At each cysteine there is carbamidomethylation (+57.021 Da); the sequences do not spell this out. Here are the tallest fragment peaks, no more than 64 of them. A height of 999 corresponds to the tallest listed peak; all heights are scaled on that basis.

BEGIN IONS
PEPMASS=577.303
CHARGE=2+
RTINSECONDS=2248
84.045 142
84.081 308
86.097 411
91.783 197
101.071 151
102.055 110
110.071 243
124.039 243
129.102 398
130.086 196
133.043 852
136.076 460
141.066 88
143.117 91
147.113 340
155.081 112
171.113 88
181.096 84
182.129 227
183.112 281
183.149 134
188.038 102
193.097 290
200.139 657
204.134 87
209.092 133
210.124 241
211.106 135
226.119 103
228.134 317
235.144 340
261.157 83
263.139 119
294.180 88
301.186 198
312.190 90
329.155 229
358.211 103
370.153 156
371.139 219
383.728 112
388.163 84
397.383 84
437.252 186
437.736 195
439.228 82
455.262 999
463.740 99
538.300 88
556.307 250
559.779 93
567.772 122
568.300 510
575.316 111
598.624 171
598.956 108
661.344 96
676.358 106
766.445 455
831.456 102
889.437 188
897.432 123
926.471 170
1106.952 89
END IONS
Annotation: {"455.262": "y5", "133.043": "imm C(cam)", "200.139": "a2", "568.300": "parent-H2O^2+", "766.445": "y8", "86.097": "imm L/I", "129.102": "y1-H2O", "147.113": "y1", "228.134": "b2", "84.081": "imm K-NH3", "556.307": "y6", "210.124": "b2-H2O", "371.139": "b3-NH3", "301.186": "y3", "130.086": "y1-NH3", "926.471": "y9", "370.153": "b3-H2O", "101.071": "a1", "84.045": "imm Q-NH3", "211.106": "b2-NH3", "383.728": "y8^2+", "155.081": "int. PG", "358.211": "y4", "463.740": "y9^2+", "312.190": "int. PLT", "294.180": "int. PLT-H2O", "538.300": "y6-H2O", "204.134": "y2", "388.163": "b3"}
Peptide: QVCPLTPGPGK (90%)
Mods: only the fixed ones
Chemical formula: C50H84N14O15S
Calculated mass: 1152.5961 Da
Share of listed intensity explained: 59%
Bond coverage: 8 of 10
Observed mass: 1152.591 Da
Residues the ladder does not order: Q1-V2, P4-L5

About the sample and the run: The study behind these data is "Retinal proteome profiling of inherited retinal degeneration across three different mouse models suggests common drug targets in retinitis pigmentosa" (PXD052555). Origin (species): Mus musculus. Cleaved with trypsin. Spectra from Q Exactive, fragmentation method HCD.